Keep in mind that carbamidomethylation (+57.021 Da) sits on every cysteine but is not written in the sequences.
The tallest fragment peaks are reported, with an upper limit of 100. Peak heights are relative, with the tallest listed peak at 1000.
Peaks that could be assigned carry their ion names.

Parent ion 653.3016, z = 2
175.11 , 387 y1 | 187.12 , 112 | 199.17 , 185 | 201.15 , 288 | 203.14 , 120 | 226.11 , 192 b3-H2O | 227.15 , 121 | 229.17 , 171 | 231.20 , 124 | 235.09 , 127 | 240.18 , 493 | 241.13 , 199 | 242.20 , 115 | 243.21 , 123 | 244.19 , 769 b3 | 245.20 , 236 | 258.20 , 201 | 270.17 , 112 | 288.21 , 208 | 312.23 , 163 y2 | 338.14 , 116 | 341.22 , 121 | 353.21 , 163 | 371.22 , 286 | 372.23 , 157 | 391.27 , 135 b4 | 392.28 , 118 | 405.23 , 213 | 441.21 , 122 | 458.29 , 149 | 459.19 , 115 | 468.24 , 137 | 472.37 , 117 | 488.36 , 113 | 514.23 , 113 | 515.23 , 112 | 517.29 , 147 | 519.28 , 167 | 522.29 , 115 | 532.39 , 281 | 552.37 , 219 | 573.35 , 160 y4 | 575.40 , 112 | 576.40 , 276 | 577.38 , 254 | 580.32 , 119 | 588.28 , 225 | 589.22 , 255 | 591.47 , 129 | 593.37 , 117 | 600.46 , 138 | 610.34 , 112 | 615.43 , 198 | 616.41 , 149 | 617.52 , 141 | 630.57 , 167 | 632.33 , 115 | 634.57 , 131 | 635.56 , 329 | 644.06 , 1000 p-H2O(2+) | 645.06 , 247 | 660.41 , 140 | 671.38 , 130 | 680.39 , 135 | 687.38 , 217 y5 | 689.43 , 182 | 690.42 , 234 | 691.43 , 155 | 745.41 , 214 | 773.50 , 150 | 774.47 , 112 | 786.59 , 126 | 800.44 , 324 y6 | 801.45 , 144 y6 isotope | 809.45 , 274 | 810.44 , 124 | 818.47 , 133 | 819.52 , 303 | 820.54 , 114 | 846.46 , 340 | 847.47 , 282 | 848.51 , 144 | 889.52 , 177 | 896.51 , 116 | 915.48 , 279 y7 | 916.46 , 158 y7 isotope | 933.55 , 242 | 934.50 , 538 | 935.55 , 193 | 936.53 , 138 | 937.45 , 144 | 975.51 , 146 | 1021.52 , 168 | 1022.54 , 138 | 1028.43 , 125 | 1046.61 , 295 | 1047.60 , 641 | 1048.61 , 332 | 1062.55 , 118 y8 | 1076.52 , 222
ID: GADFDLNNFHR
Confidence in the match: 99%
PTMs: none
Formula: C57H80N18O18
Calculated monoisotopic mass: 1304.5898 Da
Mass error: -0.9 ppm
Intensity explained: 20%
Stretches of unproven order: G1-D3, N8-F9

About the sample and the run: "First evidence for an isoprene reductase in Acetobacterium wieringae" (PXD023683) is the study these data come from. The sample: organism: enrichment culture (Acetobacterium wieringae and Comamonas sp.); material: cells; medium: H2/bicarbonate minimal medium; treatment: isoprene; time: 10 days. The peptides come from proteins digested with trypsin. Fragment spectra were generated by HCD and measured on Orbitrap Fusion Lumos. Fragment m/z values are accurate only to about 0.5.